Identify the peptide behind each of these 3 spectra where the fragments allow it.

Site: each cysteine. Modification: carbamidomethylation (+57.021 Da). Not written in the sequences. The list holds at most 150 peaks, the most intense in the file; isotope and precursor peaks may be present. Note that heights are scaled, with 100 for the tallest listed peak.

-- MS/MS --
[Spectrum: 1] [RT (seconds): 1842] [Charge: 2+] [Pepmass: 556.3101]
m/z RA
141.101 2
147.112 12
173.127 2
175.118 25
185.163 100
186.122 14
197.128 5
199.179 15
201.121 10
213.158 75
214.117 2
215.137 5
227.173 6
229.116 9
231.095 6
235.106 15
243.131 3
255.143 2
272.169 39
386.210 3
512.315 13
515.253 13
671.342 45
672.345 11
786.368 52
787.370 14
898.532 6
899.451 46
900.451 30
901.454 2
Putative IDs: {"VLLDGVQ(+0.98)NPR": "likely", "VLLDGVQN(+0.98)PR": "long shot"}
Too few site-determining ions to place the modification firmly.
What each peak is (best match): {"175.118": "y1", "272.169": "y2", "386.210": "y3", "515.253": "y4", "671.342": "y6", "786.368": "y7", "899.451": "y8", "213.158": "b2", "255.143": "y2-NH3", "185.163": "a2", "199.179": "LL-CO internal", "201.121": "LD-CO internal", "227.173": "LL internal", "229.116": "LD internal", "672.345": "y6 isotope", "787.370": "y7 isotope", "900.451": "y8 isotope", "901.454": "y8 2nd isotope"}

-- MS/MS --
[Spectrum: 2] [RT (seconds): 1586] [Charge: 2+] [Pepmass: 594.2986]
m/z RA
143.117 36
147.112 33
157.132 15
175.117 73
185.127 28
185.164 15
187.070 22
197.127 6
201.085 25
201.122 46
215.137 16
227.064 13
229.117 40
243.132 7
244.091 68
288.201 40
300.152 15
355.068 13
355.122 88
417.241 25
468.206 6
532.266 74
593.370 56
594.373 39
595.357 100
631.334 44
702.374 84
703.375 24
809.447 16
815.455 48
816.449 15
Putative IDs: {"Q(+0.98)NQ(+0.98)IAVDEIR": "toss-up", "Q(+0.98)N(+0.98)QIAVDEIR": "long shot", "QN(+0.98)Q(+0.98)IAVDEIR": "long shot"}
Too few site-determining ions to place the modification firmly.
What each peak is (best match): {"175.117": "y1", "288.201": "y2", "417.241": "y3", "532.266": "y4", "631.334": "y5", "702.374": "y6", "815.455": "y7", "244.091": "b2", "227.064": "b2-NH3", "355.122": "b3-H2O", "468.206": "b4-H2O", "157.132": "IA-CO internal", "185.127": "IA internal", "215.137": "Q(+0.98)I-CO internal", "243.132": "Q(+0.98)I internal", "703.375": "y6 isotope"}

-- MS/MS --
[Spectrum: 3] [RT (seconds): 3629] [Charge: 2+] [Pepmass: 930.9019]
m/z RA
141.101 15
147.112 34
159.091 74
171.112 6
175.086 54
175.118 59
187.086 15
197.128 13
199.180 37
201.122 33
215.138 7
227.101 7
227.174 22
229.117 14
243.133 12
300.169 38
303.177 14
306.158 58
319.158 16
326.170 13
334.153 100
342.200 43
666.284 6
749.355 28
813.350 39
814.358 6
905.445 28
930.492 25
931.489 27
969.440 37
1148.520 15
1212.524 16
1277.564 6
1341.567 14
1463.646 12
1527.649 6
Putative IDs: {"FWWENEGVFSM(+15.99)Q(+0.98)QR": "very likely", "FWWENEGVFSM(+15.99)QQ(+0.98)R": "long shot"}
Too few site-determining ions to place the modification firmly.
What each peak is (best match): {"175.118": "y1", "303.177": "y2", "666.284": "y5", "813.350": "y6", "969.440": "y8", "1212.524": "y10", "1341.567": "y11", "1527.649": "y12", "334.153": "b2", "749.355": "y6-CH4SO", "905.445": "y8-CH4SO", "1148.520": "y10-CH4SO", "1277.564": "y11-CH4SO", "1463.646": "y12-CH4SO", "306.158": "a2", "159.091": "imm W", "814.358": "y6 isotope"}

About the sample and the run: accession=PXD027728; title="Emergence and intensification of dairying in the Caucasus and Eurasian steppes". The biological source of the sample is Homo sapiens. The study examines ancient dental calculus proteomes from 45 individuals spanning the Neolithic to Greco-Roman periods in the Pontic-Caspian steppe and neighbouring regions. The aim is to trace the emergence and intensification of dairying among early steppe pastoralists, with extraction blanks processed alongside the samples. Protein digestion was performed with trypsin. Instrument used: Q Exactive.